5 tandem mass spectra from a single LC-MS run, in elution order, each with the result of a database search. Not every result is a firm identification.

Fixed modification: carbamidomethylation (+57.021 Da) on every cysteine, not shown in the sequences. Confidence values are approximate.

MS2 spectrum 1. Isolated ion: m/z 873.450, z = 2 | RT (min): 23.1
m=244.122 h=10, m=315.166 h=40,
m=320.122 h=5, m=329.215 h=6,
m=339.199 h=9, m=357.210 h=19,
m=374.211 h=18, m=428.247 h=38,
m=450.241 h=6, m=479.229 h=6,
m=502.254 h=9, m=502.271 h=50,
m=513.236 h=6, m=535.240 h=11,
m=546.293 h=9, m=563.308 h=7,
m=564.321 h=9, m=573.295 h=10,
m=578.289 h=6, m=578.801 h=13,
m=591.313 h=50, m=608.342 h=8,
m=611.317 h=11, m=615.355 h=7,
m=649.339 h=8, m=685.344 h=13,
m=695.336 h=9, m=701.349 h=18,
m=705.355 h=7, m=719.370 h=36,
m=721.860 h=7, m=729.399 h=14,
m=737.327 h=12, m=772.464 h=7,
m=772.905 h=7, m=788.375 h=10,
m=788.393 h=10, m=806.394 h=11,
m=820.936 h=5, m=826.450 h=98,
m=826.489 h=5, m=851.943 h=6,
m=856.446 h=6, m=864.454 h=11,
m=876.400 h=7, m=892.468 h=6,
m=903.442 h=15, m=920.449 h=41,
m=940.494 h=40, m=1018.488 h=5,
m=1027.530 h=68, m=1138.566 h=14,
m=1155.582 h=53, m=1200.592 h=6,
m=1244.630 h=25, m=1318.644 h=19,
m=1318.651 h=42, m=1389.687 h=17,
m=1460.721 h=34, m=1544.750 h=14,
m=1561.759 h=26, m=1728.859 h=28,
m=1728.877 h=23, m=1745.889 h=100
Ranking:
1) AITAAYQSNPNIQAQR (0.99)
Measured neutral mass: 1744.885 Da
Assigned peaks:
m=244.122 h=10 (unassigned), m=315.166 h=40 (unassigned),
m=320.122 h=5 (unassigned), m=329.215 h=6 (a4+),
m=339.199 h=9 (b4-H2O+), m=357.210 h=19 (b4+),
m=374.211 h=18 (y3+), m=428.247 h=38 (b5+),
m=450.241 h=6 (unassigned), m=479.229 h=6 (unassigned),
m=502.254 h=9 (unassigned), m=502.271 h=50 (y4+),
m=513.236 h=6 (unassigned), m=535.240 h=11 (unassigned),
m=546.293 h=9 (unassigned), m=563.308 h=7 (unassigned),
m=564.321 h=9 (unassigned), m=573.295 h=10 (b6-H2O+),
m=578.289 h=6 (y10++), m=578.801 h=13 (unassigned),
m=591.313 h=50 (b6+), m=608.342 h=8 (unassigned),
m=611.317 h=11 (unassigned), m=615.355 h=7 (y5+),
m=649.339 h=8 (unassigned), m=685.344 h=13 (unassigned),
m=695.336 h=9 (y12++), m=701.349 h=18 (b7-H2O+),
m=705.355 h=7 (unassigned), m=719.370 h=36 (b7+),
m=721.860 h=7 (y13-H2O++), m=729.399 h=14 (y6+),
m=737.327 h=12 (unassigned), m=772.464 h=7 (unassigned),
m=772.905 h=7 (unassigned), m=788.375 h=10 (unassigned),
m=788.393 h=10 (b8-H2O+), m=806.394 h=11 (b8+),
m=820.936 h=5 (unassigned), m=826.450 h=98 (y7+),
m=826.489 h=5 (unassigned), m=851.943 h=6 (unassigned),
m=856.446 h=6 (unassigned), m=864.454 h=11 (p-H2O++),
m=876.400 h=7 (unassigned), m=892.468 h=6 (unassigned),
m=903.442 h=15 (unassigned), m=920.449 h=41 (b9+),
m=940.494 h=40 (y8+), m=1018.488 h=5 (unassigned),
m=1027.530 h=68 (y9+), m=1138.566 h=14 (y10-NH3+),
m=1155.582 h=53 (y10+), m=1200.592 h=6 (unassigned),
m=1244.630 h=25 (b12+), m=1318.644 h=19 (unassigned),
m=1318.651 h=42 (y11+), m=1389.687 h=17 (y12+),
m=1460.721 h=34 (y13+), m=1544.750 h=14 (y14-NH3+),
m=1561.759 h=26 (y14+), m=1728.859 h=28 (unassigned),
m=1728.877 h=23 (unassigned), m=1745.889 h=100 (p+)

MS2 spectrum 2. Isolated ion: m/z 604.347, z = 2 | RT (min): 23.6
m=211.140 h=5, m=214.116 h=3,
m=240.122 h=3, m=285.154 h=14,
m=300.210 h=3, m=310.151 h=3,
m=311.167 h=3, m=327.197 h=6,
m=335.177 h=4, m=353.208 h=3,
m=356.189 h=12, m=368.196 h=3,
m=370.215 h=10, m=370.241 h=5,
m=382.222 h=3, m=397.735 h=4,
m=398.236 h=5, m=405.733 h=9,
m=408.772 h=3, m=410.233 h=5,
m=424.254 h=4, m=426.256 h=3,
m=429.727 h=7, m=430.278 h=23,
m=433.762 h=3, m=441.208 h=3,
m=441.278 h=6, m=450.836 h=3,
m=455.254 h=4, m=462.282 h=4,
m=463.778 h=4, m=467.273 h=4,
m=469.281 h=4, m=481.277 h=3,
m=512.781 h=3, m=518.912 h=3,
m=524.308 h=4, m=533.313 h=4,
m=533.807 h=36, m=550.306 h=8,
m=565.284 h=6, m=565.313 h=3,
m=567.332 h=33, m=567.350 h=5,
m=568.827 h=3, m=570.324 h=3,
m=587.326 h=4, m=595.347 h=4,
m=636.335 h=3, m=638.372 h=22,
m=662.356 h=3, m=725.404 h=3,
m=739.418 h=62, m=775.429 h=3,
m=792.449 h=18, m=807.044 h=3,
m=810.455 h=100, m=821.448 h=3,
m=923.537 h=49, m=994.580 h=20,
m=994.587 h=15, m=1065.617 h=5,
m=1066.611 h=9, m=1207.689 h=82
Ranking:
1) AAAALATAHALAR (0.99)
Measured neutral mass: 1206.679 Da
Assigned peaks:
m=211.140 h=5 (unassigned), m=214.116 h=3 (b3+),
m=240.122 h=3 (unassigned), m=285.154 h=14 (b4+),
m=300.210 h=3 (unassigned), m=310.151 h=3 (internal TAH),
m=311.167 h=3 (unassigned), m=327.197 h=6 (unassigned),
m=335.177 h=4 (unassigned), m=353.208 h=3 (unassigned),
m=356.189 h=12 (unassigned), m=368.196 h=3 (unassigned),
m=370.215 h=10 (y7++), m=370.241 h=5 (a5+),
m=382.222 h=3 (unassigned), m=397.735 h=4 (unassigned),
m=398.236 h=5 (b5+), m=405.733 h=9 (y8++),
m=408.772 h=3 (unassigned), m=410.233 h=5 (unassigned),
m=424.254 h=4 (unassigned), m=426.256 h=3 (unassigned),
m=429.727 h=7 (unassigned), m=430.278 h=23 (y4+),
m=433.762 h=3 (unassigned), m=441.208 h=3 (unassigned),
m=441.278 h=6 (a6+), m=450.836 h=3 (unassigned),
m=455.254 h=4 (unassigned), m=462.282 h=4 (y9++),
m=463.778 h=4 (unassigned), m=467.273 h=4 (unassigned),
m=469.281 h=4 (b6+), m=481.277 h=3 (unassigned),
m=512.781 h=3 (unassigned), m=518.912 h=3 (unassigned),
m=524.308 h=4 (y11-H2O++), m=533.313 h=4 (y11++),
m=533.807 h=36 (unassigned), m=550.306 h=8 (y5-NH3+),
m=565.284 h=6 (unassigned), m=565.313 h=3 (unassigned),
m=567.332 h=33 (y5+), m=567.350 h=5 (unassigned),
m=568.827 h=3 (y12++), m=570.324 h=3 (b7+),
m=587.326 h=4 (unassigned), m=595.347 h=4 (p-H2O++),
m=636.335 h=3 (unassigned), m=638.372 h=22 (y6+),
m=662.356 h=3 (unassigned), m=725.404 h=3 (unassigned),
m=739.418 h=62 (y7+), m=775.429 h=3 (unassigned),
m=792.449 h=18 (y8-H2O+), m=807.044 h=3 (unassigned),
m=810.455 h=100 (y8+), m=821.448 h=3 (unassigned),
m=923.537 h=49 (y9+), m=994.580 h=20 (y10+),
m=994.587 h=15 (unassigned), m=1065.617 h=5 (y11+),
m=1066.611 h=9 (unassigned), m=1207.689 h=82 (p+)

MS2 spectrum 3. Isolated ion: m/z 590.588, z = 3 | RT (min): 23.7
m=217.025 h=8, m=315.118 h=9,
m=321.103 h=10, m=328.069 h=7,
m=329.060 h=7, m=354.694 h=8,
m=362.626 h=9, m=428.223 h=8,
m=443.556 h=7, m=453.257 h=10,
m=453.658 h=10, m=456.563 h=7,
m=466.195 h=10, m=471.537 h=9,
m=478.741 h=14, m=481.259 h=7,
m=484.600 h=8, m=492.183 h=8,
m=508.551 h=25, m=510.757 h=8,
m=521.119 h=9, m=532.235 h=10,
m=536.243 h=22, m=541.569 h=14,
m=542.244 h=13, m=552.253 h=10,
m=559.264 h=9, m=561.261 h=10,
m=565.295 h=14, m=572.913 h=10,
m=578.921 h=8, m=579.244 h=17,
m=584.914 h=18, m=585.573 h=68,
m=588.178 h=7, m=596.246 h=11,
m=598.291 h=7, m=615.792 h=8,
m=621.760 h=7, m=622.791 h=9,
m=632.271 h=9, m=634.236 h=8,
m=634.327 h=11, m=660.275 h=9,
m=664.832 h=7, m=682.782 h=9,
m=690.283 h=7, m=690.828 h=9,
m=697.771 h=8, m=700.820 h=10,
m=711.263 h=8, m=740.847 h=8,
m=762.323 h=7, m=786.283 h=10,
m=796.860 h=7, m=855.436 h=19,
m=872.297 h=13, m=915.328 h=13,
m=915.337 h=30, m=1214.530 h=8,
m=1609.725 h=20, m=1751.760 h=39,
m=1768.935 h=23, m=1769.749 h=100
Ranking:
1) CDNDATHTPVFHQVE (0.60)
2) another sequence or form (0.40)
Measured neutral mass: 1768.742 Da
Assigned peaks:
m=217.025 h=8 (unassigned), m=315.118 h=9 (unassigned),
m=321.103 h=10 (unassigned), m=328.069 h=7 (unassigned),
m=329.060 h=7 (unassigned), m=354.694 h=8 (unassigned),
m=362.626 h=9 (unassigned), m=428.223 h=8 (y7++),
m=443.556 h=7 (unassigned), m=453.257 h=10 (unassigned),
m=453.658 h=10 (unassigned), m=456.563 h=7 (unassigned),
m=466.195 h=10 (unassigned), m=471.537 h=9 (unassigned),
m=478.741 h=14 (y8++), m=481.259 h=7 (unassigned),
m=484.600 h=8 (unassigned), m=492.183 h=8 (unassigned),
m=508.551 h=25 (unassigned), m=510.757 h=8 (unassigned),
m=521.119 h=9 (unassigned), m=532.235 h=10 (unassigned),
m=536.243 h=22 (unassigned), m=541.569 h=14 (unassigned),
m=542.244 h=13 (unassigned), m=552.253 h=10 (unassigned),
m=559.264 h=9 (unassigned), m=561.261 h=10 (unassigned),
m=565.295 h=14 (unassigned), m=572.913 h=10 (unassigned),
m=578.921 h=8 (unassigned), m=579.244 h=17 (unassigned),
m=584.914 h=18 (p-NH3+++), m=585.573 h=68 (unassigned),
m=588.178 h=7 (unassigned), m=596.246 h=11 (unassigned),
m=598.291 h=7 (unassigned), m=615.792 h=8 (unassigned),
m=621.760 h=7 (unassigned), m=622.791 h=9 (unassigned),
m=632.271 h=9 (unassigned), m=634.236 h=8 (unassigned),
m=634.327 h=11 (unassigned), m=660.275 h=9 (unassigned),
m=664.832 h=7 (unassigned), m=682.782 h=9 (unassigned),
m=690.283 h=7 (unassigned), m=690.828 h=9 (y12++),
m=697.771 h=8 (unassigned), m=700.820 h=10 (unassigned),
m=711.263 h=8 (unassigned), m=740.847 h=8 (unassigned),
m=762.323 h=7 (b13++), m=786.283 h=10 (unassigned),
m=796.860 h=7 (y14-NH3++), m=855.436 h=19 (y7+),
m=872.297 h=13 (unassigned), m=915.328 h=13 (b8+),
m=915.337 h=30 (unassigned), m=1214.530 h=8 (unassigned),
m=1609.725 h=20 (y14+), m=1751.760 h=39 (unassigned),
m=1768.935 h=23 (unassigned), m=1769.749 h=100 (p+)

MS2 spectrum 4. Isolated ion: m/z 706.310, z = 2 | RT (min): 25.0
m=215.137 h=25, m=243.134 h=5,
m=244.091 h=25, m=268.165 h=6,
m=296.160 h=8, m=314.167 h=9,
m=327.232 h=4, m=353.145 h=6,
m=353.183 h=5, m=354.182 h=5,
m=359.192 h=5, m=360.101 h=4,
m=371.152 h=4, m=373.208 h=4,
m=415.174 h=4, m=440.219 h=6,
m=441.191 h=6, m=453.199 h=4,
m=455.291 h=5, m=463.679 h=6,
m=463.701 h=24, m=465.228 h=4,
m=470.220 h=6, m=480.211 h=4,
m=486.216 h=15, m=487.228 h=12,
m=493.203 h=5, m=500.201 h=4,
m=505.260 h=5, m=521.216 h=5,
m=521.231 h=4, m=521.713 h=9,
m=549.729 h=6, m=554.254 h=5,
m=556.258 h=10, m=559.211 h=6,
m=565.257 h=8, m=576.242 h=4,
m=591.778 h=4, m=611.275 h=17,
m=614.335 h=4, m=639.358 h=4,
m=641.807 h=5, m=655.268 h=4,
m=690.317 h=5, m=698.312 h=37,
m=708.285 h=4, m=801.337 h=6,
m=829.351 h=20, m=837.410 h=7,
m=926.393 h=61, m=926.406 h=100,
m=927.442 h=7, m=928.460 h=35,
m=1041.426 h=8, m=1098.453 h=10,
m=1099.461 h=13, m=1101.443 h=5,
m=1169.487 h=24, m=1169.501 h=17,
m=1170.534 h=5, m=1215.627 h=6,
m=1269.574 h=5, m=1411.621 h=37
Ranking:
1) Q(deam)LAGDPMSGDTYR (0.99)
Measured neutral mass: 1410.605 Da
Assigned peaks:
m=215.137 h=25 (a2+), m=243.134 h=5 (b2+),
m=244.091 h=25 (internal AGD), m=268.165 h=6 (unassigned),
m=296.160 h=8 (b3-H2O+), m=314.167 h=9 (b3+),
m=327.232 h=4 (unassigned), m=353.145 h=6 (unassigned),
m=353.183 h=5 (b4-H2O+), m=354.182 h=5 (unassigned),
m=359.192 h=5 (unassigned), m=360.101 h=4 (unassigned),
m=371.152 h=4 (unassigned), m=373.208 h=4 (unassigned),
m=415.174 h=4 (y7++), m=440.219 h=6 (unassigned),
m=441.191 h=6 (unassigned), m=453.199 h=4 (unassigned),
m=455.291 h=5 (unassigned), m=463.679 h=6 (unassigned),
m=463.701 h=24 (y8++), m=465.228 h=4 (unassigned),
m=470.220 h=6 (unassigned), m=480.211 h=4 (unassigned),
m=486.216 h=15 (b5+), m=487.228 h=12 (unassigned),
m=493.203 h=5 (unassigned), m=500.201 h=4 (unassigned),
m=505.260 h=5 (unassigned), m=521.216 h=5 (y9++),
m=521.231 h=4 (unassigned), m=521.713 h=9 (unassigned),
m=549.729 h=6 (y10++), m=554.254 h=5 (y4+),
m=556.258 h=10 (unassigned), m=559.211 h=6 (unassigned),
m=565.257 h=8 (b6-H2O+), m=576.242 h=4 (y11-H2O++),
m=591.778 h=4 (unassigned), m=611.275 h=17 (y5+),
m=614.335 h=4 (unassigned), m=639.358 h=4 (unassigned),
m=641.807 h=5 (unassigned), m=655.268 h=4 (unassigned),
m=690.317 h=5 (unassigned), m=698.312 h=37 (y6+),
m=708.285 h=4 (unassigned), m=801.337 h=6 (b8+),
m=829.351 h=20 (y7+), m=837.410 h=7 (unassigned),
m=926.393 h=61 (unassigned), m=926.406 h=100 (y8+),
m=927.442 h=7 (unassigned), m=928.460 h=35 (unassigned),
m=1041.426 h=8 (y9+), m=1098.453 h=10 (y10+),
m=1099.461 h=13 (y10+ 13C), m=1101.443 h=5 (unassigned),
m=1169.487 h=24 (y11+), m=1169.501 h=17 (unassigned),
m=1170.534 h=5 (unassigned), m=1215.627 h=6 (unassigned),
m=1269.574 h=5 (unassigned), m=1411.621 h=37 (unassigned)

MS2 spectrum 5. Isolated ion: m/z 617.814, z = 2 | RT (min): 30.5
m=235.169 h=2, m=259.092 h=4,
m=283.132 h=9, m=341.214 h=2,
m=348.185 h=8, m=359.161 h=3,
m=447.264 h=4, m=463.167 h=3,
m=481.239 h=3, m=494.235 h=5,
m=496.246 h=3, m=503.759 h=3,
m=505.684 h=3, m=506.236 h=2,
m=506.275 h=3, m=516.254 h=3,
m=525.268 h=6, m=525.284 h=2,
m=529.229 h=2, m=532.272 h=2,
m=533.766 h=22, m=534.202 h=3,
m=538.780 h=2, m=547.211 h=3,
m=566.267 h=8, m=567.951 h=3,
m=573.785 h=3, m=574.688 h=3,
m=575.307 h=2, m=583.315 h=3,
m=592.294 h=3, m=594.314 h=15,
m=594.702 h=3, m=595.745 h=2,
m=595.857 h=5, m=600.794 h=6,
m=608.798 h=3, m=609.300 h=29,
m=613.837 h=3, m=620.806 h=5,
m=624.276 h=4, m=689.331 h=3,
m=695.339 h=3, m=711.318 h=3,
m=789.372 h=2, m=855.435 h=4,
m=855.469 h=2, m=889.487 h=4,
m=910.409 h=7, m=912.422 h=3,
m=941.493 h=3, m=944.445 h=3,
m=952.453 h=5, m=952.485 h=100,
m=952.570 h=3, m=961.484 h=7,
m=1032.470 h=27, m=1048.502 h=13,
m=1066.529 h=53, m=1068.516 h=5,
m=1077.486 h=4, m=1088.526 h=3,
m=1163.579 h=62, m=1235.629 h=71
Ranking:
1) APNPNFFVGGSK (0.99)
Measured neutral mass: 1233.613 Da
Assigned peaks:
m=235.169 h=2 (unassigned), m=259.092 h=4 (unassigned),
m=283.132 h=9 (unassigned), m=341.214 h=2 (unassigned),
m=348.185 h=8 (y4+), m=359.161 h=3 (unassigned),
m=447.264 h=4 (y5+), m=463.167 h=3 (unassigned),
m=481.239 h=3 (unassigned), m=494.235 h=5 (b5+),
m=496.246 h=3 (unassigned), m=503.759 h=3 (unassigned),
m=505.684 h=3 (unassigned), m=506.236 h=2 (internal PNFF),
m=506.275 h=3 (unassigned), m=516.254 h=3 (unassigned),
m=525.268 h=6 (unassigned), m=525.284 h=2 (unassigned),
m=529.229 h=2 (unassigned), m=532.272 h=2 (unassigned),
m=533.766 h=22 (y10++), m=534.202 h=3 (unassigned),
m=538.780 h=2 (unassigned), m=547.211 h=3 (unassigned),
m=566.267 h=8 (unassigned), m=567.951 h=3 (unassigned),
m=573.785 h=3 (y11-NH3++), m=574.688 h=3 (unassigned),
m=575.307 h=2 (unassigned), m=583.315 h=3 (unassigned),
m=592.294 h=3 (unassigned), m=594.314 h=15 (y6+),
m=594.702 h=3 (unassigned), m=595.745 h=2 (unassigned),
m=595.857 h=5 (unassigned), m=600.794 h=6 (unassigned),
m=608.798 h=3 (p-H2O++), m=609.300 h=29 (p-NH3++),
m=613.837 h=3 (unassigned), m=620.806 h=5 (unassigned),
m=624.276 h=4 (b6-NH3+), m=689.331 h=3 (unassigned),
m=695.339 h=3 (unassigned), m=711.318 h=3 (unassigned),
m=789.372 h=2 (unassigned), m=855.435 h=4 (y8+),
m=855.469 h=2 (unassigned), m=889.487 h=4 (unassigned),
m=910.409 h=7 (unassigned), m=912.422 h=3 (unassigned),
m=941.493 h=3 (unassigned), m=944.445 h=3 (b9+),
m=952.453 h=5 (unassigned), m=952.485 h=100 (y9+),
m=952.570 h=3 (unassigned), m=961.484 h=7 (unassigned),
m=1032.470 h=27 (unassigned), m=1048.502 h=13 (y10-H2O+),
m=1066.529 h=53 (y10+), m=1068.516 h=5 (unassigned),
m=1077.486 h=4 (unassigned), m=1088.526 h=3 (b11+),
m=1163.579 h=62 (y11+), m=1235.629 h=71 (unassigned)

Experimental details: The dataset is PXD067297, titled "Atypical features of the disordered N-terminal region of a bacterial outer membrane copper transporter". Material from Caulobacter vibrioides NA1000 was analysed. Caulobacter vibrioides strains with mutated or truncated PcoB (outer membrane copper transporter) and PcoA were compared by proteomics of periplasmic/outer membrane fractions. The study asks how the PcoB N-terminal domain affects PcoA and PcoB abundance and stability. Conditions of this sample: strain: NA1000; medium: PYE. Protein cleavage by trypsin. For these measurements the instrument was timsTOF Pro.